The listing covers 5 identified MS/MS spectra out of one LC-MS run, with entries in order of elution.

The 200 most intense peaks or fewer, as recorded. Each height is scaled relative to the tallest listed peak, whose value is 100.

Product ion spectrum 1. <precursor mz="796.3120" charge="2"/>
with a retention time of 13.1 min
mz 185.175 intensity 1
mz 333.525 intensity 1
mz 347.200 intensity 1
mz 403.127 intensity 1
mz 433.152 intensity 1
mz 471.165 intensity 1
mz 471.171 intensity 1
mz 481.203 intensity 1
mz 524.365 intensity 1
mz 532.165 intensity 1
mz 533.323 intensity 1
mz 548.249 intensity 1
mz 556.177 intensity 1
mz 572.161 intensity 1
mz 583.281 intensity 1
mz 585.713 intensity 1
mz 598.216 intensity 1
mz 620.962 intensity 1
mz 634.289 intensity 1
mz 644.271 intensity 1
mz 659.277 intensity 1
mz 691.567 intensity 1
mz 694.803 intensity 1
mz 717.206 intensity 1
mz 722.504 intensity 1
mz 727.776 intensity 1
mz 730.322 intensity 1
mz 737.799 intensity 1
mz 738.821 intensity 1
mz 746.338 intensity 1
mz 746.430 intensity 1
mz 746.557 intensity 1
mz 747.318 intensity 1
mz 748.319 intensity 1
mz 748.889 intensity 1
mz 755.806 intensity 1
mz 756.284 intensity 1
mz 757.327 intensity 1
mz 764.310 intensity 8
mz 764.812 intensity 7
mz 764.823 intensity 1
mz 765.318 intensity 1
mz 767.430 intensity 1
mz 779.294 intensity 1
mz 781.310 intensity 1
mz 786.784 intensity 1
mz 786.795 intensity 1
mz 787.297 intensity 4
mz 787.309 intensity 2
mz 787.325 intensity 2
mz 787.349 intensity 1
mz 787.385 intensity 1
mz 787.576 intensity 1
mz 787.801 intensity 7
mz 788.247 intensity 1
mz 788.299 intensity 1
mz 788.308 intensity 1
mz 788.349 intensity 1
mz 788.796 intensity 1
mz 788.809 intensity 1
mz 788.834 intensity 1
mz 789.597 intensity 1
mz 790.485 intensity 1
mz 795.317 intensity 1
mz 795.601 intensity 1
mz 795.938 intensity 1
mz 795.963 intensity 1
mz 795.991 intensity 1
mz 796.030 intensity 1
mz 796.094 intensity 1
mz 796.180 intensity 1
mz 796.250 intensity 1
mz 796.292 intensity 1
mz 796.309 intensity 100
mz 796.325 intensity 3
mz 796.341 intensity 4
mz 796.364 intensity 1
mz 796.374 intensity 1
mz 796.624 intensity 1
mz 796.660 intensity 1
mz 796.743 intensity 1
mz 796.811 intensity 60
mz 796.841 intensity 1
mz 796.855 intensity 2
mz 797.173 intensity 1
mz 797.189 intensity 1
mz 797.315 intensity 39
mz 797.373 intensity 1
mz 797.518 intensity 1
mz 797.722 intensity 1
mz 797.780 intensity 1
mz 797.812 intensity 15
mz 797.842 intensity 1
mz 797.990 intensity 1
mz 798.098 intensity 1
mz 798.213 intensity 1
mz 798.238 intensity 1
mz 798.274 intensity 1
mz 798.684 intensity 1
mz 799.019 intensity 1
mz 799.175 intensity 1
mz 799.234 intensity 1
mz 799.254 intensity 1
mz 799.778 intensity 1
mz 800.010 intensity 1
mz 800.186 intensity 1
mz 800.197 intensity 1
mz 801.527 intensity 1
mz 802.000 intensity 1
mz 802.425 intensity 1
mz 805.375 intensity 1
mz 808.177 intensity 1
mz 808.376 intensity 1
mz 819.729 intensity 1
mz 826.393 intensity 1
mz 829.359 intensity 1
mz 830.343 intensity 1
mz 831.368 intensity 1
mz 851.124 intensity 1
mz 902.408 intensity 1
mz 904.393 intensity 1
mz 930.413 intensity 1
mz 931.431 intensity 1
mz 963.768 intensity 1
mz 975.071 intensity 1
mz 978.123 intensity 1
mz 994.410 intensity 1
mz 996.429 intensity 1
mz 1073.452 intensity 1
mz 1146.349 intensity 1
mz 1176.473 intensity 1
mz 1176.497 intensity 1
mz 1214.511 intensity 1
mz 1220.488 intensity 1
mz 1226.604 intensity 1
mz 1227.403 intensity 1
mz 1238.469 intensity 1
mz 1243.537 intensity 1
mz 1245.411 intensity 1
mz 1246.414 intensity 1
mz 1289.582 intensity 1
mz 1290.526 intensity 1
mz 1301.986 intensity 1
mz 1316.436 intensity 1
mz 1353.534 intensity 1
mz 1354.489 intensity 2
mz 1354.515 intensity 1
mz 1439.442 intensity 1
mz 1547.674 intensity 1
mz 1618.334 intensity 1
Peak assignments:
y3	347.200
GY(+79.97)VA internal	471.165
b5	598.216
y12++	727.776
p-H3PO4++	747.318
p-CH4SO++	764.310
p-CH4SO++ isotope	764.812
p-CH4SO++ 2nd isotope	765.318
p-H2O++	787.309
p-NH3++	787.801
p-NH3++ isotope	788.299
p-NH3++ isotope	788.308
p-NH3++ 2nd isotope	788.809
p++	796.309
y7-H2O	829.359
y7-NH3	830.343
y8	994.410
b9	1146.349
y10-H2O	1220.488
b10-H2O	1227.403
y10	1238.469
b10	1245.411
b10 isotope	1246.414
b11	1316.436
Suggested sequence: HTDDEM(+15.99)TGY(+79.97)VATR 98%
Residues whose order the peaks leave open: T2-D3, D4-E5, M6-Y9, T12-R13

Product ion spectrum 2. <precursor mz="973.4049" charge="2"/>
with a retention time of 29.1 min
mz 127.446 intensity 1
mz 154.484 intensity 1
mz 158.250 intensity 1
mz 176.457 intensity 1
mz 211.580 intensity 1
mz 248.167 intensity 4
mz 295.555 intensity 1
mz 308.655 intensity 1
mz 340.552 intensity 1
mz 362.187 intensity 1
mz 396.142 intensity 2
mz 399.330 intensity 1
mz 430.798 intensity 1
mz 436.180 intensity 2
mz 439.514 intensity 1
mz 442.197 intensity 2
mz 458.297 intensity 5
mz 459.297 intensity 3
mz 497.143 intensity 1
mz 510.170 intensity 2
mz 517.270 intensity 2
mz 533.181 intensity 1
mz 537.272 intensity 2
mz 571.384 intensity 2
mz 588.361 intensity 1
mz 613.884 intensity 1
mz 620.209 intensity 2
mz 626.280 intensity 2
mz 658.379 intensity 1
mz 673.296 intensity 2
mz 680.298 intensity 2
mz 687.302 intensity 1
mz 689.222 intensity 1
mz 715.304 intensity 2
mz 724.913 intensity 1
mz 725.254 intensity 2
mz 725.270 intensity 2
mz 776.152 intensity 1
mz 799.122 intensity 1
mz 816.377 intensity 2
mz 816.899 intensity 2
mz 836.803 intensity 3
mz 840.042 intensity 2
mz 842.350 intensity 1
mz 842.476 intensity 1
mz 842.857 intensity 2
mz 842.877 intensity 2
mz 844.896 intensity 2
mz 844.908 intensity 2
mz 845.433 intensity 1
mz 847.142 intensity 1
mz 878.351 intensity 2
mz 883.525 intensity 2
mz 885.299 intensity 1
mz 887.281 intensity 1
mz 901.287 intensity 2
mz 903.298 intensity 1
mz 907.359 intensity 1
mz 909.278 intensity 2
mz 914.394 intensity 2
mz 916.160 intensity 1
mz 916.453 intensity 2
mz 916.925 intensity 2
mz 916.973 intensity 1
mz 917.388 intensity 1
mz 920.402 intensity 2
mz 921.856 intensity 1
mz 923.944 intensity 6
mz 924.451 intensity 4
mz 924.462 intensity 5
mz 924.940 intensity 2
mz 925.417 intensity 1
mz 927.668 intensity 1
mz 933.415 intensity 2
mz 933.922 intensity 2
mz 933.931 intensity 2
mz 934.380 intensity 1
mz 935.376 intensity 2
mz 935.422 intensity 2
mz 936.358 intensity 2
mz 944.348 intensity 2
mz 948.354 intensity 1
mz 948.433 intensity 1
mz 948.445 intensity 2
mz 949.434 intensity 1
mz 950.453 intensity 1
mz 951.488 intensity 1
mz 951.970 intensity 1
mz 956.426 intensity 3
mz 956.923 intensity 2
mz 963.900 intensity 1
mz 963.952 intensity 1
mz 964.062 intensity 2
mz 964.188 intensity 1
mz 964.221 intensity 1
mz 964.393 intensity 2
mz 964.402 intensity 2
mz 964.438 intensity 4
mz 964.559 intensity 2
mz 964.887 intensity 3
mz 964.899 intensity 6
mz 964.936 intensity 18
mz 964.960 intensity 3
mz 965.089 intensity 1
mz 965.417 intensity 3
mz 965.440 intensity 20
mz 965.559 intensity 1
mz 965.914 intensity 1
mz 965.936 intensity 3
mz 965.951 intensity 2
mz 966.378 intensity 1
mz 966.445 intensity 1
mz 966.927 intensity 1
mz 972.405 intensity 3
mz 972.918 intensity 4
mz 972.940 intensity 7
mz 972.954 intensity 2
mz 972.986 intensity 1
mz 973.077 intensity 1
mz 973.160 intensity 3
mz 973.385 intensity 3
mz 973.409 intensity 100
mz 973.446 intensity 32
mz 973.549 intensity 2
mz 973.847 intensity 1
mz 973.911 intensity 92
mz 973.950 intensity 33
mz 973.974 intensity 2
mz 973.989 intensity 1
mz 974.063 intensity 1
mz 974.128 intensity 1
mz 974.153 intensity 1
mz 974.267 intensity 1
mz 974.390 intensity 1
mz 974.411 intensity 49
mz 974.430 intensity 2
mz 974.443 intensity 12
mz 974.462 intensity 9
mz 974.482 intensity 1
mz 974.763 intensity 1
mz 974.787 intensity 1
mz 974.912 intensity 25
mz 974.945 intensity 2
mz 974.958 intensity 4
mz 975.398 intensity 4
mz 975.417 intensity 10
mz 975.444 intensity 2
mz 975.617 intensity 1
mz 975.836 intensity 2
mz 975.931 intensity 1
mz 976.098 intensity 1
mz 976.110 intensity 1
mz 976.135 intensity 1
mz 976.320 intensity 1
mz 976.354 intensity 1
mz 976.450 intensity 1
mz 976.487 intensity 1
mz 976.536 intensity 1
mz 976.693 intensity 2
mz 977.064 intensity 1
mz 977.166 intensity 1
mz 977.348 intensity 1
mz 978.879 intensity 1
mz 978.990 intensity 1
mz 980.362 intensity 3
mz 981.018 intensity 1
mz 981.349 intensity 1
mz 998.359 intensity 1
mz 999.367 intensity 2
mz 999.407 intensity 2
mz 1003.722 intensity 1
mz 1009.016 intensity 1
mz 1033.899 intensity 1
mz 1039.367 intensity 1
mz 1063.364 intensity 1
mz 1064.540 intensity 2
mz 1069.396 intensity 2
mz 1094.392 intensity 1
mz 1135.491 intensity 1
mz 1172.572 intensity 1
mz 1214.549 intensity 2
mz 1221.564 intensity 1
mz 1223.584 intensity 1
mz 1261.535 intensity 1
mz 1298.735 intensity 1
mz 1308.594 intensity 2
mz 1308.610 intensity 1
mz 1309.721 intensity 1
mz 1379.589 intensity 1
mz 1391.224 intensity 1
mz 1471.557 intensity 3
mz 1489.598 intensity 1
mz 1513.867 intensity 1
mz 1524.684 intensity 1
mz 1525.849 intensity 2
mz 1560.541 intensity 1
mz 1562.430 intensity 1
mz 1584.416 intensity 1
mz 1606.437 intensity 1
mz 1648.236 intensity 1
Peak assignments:
b4	510.170
b5-H2O	620.209
b6	725.254
y13++	842.350
b7	885.299
y7	948.445
p-H2O++	964.402
p-NH3++	964.899
p++	973.409
b8-H2O	980.362
b8-NH3	981.349
b8	998.359
y9	1221.564
y10	1308.594
Suggested sequence: DFC(+57.02)SQSC(+57.02)LSTY(+79.97)ELKK 85%
Residues whose order the peaks leave open: D1-F2, C3-S4, S9-K15

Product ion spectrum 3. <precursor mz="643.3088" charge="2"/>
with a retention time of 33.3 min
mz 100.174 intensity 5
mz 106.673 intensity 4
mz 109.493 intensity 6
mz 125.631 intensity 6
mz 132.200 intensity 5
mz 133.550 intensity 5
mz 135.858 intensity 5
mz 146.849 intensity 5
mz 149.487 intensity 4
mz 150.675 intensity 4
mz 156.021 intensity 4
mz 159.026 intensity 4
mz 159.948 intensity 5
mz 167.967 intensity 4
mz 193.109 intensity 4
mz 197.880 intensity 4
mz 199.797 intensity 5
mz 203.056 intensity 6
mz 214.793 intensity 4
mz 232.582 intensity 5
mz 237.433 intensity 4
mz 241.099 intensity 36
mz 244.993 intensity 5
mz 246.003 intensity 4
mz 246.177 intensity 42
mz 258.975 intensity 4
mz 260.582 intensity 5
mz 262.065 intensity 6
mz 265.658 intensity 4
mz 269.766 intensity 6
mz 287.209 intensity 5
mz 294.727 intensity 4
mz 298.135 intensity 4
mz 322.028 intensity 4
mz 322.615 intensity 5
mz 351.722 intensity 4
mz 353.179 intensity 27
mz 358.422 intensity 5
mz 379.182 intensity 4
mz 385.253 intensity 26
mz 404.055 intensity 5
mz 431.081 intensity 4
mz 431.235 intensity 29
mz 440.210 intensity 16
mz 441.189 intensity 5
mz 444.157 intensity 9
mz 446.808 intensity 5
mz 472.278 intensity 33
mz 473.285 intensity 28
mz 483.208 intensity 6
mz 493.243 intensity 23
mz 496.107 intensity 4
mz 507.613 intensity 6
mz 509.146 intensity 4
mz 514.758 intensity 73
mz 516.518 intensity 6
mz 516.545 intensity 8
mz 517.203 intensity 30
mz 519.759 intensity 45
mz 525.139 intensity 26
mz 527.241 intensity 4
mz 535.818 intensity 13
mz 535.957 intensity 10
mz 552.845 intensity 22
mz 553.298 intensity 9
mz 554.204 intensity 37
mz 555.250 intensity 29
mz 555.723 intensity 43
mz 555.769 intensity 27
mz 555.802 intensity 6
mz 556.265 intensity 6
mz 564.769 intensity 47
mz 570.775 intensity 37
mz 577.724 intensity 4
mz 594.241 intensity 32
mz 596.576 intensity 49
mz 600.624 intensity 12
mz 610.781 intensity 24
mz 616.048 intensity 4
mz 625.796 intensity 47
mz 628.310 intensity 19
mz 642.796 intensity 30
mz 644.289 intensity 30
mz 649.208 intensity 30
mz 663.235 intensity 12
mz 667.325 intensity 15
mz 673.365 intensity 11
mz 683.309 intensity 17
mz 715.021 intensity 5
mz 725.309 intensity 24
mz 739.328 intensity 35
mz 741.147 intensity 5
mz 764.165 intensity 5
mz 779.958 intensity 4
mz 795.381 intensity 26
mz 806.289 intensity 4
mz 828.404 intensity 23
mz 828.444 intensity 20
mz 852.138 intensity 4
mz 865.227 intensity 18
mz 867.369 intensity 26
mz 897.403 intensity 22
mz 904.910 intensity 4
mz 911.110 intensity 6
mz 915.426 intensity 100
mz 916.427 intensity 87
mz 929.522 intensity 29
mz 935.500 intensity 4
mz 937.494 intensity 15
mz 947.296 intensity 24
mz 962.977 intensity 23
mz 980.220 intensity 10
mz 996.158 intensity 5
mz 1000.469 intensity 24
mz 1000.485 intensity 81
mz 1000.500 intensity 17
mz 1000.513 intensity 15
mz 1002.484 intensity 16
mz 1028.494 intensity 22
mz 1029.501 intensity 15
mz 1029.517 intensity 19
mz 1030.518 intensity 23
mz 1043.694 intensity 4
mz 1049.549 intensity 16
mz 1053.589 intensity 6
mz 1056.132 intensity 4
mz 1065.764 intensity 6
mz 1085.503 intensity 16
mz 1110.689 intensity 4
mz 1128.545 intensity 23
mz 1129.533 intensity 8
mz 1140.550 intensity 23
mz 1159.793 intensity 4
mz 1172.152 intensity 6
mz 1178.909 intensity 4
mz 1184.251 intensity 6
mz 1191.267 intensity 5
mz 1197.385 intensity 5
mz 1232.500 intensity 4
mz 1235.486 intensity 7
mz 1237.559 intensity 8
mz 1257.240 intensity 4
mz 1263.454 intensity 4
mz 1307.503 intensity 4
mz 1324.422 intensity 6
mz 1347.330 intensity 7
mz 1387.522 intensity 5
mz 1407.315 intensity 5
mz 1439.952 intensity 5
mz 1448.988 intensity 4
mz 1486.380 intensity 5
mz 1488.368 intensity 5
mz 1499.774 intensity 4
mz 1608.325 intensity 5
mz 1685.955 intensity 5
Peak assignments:
y2	246.177
b3-H2O	353.179
b4-H2O	440.210
y4	472.278
y8++	514.758
b5-H2O	553.298
y6	828.404
y7-H2O	897.403
y7	915.426
y7 isotope	916.427
y8	1028.494
y8 isotope	1029.501
Suggested sequence: EQISLY(+79.97)PEVK 98%
Residues whose order the peaks leave open: E1-Q2, L5-Y6, P7-E8, V9-K10

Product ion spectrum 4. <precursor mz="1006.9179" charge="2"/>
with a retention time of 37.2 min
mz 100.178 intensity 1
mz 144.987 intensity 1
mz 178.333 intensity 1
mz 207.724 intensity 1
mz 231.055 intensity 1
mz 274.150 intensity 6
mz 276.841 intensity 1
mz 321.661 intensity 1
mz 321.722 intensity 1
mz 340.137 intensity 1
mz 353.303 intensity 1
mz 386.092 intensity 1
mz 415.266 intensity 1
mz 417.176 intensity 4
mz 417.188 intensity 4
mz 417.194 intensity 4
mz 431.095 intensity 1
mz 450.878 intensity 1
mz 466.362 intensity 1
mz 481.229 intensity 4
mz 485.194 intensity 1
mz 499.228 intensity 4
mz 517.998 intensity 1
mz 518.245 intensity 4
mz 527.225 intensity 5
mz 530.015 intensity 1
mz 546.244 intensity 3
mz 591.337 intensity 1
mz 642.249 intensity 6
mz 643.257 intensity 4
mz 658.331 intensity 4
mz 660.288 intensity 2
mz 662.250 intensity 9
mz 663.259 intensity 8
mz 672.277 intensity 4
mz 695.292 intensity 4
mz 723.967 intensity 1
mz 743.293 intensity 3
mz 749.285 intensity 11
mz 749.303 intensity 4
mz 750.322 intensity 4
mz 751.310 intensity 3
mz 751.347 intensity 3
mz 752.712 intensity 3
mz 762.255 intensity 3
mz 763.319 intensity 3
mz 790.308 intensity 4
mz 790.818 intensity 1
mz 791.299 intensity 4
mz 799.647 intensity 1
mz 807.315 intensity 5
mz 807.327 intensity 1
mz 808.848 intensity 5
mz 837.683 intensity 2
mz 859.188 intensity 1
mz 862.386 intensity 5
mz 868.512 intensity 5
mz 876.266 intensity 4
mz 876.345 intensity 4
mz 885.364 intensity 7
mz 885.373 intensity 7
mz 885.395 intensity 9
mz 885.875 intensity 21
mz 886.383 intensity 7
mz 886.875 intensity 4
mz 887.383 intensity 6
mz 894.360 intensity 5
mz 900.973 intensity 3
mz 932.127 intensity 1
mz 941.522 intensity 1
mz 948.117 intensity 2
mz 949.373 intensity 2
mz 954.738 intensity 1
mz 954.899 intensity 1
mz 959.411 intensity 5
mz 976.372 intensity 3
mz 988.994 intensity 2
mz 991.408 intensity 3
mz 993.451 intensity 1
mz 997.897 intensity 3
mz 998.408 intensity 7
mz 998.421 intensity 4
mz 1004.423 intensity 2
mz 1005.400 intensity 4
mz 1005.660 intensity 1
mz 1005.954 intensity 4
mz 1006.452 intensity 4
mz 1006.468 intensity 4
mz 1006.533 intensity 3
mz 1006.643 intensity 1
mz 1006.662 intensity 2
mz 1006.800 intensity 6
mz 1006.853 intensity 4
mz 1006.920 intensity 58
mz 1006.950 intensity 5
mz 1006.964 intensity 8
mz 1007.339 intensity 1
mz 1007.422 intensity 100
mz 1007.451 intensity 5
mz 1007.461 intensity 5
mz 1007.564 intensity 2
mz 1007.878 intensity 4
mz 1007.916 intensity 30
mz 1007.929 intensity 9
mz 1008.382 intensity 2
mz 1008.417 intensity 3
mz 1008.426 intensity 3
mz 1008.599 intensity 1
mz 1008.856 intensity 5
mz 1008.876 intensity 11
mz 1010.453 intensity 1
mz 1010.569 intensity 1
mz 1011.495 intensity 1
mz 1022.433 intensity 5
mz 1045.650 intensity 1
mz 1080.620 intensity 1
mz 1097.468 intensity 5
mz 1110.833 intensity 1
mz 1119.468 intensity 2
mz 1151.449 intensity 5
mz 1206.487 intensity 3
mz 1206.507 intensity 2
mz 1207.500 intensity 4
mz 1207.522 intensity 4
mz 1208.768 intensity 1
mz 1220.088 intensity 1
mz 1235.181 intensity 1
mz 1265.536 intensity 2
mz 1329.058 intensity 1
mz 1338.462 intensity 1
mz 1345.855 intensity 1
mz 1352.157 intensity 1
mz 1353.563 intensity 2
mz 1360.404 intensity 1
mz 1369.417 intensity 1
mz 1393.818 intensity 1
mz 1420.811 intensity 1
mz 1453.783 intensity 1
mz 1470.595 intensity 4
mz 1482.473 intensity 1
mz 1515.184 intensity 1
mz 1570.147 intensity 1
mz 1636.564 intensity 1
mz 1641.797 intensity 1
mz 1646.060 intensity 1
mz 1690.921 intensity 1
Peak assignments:
PGFD internal	417.176
b5-H2O	527.225
b6-H2O	642.249
b6-H2O isotope	643.257
y5	662.250
y6	749.285
b7-NH3	790.308
b7	807.327
b8-H2O	876.345
y16++	885.373
b8	894.360
y8	991.408
p-H2O++	997.897
p-NH3++	998.408
b10-H2O	1004.423
p++	1006.920
b10	1022.433
y10	1119.468
b11	1151.449
y11	1206.507
y12	1353.563
Suggested sequence: ENPGFDFSGAEISGNY(+79.97)TK 90%
Residues whose order the peaks leave open: E1-N2, P3-D6, G9-A10, G14-K18

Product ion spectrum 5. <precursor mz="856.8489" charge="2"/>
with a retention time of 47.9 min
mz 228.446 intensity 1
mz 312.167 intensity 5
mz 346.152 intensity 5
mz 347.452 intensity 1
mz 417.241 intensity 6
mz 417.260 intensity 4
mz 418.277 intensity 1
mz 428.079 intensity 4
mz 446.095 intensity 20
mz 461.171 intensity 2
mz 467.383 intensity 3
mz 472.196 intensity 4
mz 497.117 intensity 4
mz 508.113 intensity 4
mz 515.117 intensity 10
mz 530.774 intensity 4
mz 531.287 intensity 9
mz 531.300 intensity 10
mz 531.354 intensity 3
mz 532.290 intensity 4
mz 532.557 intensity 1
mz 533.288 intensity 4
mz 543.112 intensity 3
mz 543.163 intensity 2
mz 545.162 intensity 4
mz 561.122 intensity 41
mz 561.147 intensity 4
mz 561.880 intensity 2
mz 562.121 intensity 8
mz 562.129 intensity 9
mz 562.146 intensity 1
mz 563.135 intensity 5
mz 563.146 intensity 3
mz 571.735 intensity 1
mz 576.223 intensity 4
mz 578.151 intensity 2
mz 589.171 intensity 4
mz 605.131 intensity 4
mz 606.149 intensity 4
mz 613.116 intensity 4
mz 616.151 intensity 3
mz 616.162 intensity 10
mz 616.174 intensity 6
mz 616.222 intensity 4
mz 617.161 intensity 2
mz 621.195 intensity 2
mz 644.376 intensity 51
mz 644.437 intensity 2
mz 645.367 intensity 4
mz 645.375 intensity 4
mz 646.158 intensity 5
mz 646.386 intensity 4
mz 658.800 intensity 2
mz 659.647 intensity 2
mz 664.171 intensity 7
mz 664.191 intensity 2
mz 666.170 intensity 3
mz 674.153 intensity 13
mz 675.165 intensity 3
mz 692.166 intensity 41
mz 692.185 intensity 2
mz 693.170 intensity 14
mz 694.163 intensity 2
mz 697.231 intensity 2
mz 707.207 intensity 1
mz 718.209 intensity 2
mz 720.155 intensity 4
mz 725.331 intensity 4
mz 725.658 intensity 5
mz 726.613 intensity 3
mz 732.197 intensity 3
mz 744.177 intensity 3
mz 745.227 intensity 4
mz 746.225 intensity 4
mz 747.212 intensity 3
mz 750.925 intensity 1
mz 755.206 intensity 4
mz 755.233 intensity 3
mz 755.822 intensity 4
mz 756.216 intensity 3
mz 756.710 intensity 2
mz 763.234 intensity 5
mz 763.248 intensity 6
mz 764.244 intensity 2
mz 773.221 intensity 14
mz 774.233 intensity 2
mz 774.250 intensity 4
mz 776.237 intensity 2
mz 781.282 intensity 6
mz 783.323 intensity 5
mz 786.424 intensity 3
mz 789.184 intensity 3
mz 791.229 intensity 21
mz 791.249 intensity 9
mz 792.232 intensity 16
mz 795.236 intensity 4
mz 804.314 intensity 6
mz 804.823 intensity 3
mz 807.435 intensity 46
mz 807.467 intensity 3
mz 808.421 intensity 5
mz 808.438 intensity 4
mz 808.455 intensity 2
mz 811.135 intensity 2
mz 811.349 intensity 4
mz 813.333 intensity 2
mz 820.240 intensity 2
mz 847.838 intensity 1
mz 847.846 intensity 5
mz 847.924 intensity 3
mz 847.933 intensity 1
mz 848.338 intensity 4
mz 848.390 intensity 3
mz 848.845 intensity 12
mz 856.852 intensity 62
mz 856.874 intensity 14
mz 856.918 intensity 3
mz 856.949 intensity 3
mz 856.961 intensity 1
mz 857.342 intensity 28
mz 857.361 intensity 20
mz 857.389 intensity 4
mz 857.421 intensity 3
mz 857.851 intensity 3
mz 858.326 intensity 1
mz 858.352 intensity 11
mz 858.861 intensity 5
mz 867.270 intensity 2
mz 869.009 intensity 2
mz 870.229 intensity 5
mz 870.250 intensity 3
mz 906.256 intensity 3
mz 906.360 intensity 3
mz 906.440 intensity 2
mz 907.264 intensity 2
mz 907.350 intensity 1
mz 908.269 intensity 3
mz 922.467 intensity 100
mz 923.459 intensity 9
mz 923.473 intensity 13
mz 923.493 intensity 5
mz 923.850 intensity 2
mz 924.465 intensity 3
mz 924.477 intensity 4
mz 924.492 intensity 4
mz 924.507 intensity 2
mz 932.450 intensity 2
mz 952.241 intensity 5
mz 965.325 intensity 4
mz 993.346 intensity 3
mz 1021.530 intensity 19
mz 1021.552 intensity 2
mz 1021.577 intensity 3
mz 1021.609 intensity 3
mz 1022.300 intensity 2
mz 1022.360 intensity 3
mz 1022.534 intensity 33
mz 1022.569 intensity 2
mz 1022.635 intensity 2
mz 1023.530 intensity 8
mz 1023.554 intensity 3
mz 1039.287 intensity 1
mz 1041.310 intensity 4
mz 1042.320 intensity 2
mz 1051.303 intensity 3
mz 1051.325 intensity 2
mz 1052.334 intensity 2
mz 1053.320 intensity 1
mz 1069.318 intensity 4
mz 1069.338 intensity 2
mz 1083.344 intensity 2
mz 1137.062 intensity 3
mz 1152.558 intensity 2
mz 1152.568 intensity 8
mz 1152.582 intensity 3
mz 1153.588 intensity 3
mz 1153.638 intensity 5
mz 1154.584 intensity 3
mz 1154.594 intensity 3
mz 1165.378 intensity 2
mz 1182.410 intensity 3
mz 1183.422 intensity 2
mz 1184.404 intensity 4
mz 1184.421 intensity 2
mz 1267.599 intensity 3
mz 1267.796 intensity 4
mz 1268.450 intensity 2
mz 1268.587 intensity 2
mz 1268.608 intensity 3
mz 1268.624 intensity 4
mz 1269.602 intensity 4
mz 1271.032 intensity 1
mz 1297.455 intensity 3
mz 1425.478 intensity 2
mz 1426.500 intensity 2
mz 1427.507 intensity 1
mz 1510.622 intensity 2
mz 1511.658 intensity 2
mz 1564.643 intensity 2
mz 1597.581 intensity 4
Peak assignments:
y3	417.241
b3-H2O	428.079
b3	446.095
DMVD internal	461.171
y4	531.287
y4 isotope	532.290
b4-H2O	543.112
b4	561.122
b4 isotope	562.121
Y(+79.97)DMV internal	589.171
DY(+79.97)DM internal	605.131
y5	644.376
y5 isotope	645.375
a5	664.171
b5-H2O	674.153
b5	692.166
b5 isotope	693.170
y11++	755.822
a6	763.234
a6 isotope	764.244
b6-H2O	773.221
b6	791.229
b6 isotope	792.232
y12-H2O++	804.314
y6	807.435
y6 isotope	808.438
y12++	813.333
p-H2O++	847.846
p-NH3++	848.338
p++	856.852
b7	906.256
b7 isotope	907.264
y7	922.467
y7 isotope	923.473
y8	1021.530
b8-H2O	1051.303
b8	1069.318
y9	1152.568
b9	1182.410
b9 isotope	1183.422
b9 2nd isotope	1184.421
y10	1267.599
b11	1425.478
y11	1510.622
Suggested sequence: SDY(+79.97)DMVDYLNELR 99%
Residues whose order the peaks leave open: L12-R13

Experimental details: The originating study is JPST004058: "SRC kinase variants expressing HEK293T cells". The sample was obtained from Homo sapiens. The digest was prepared with trypsin.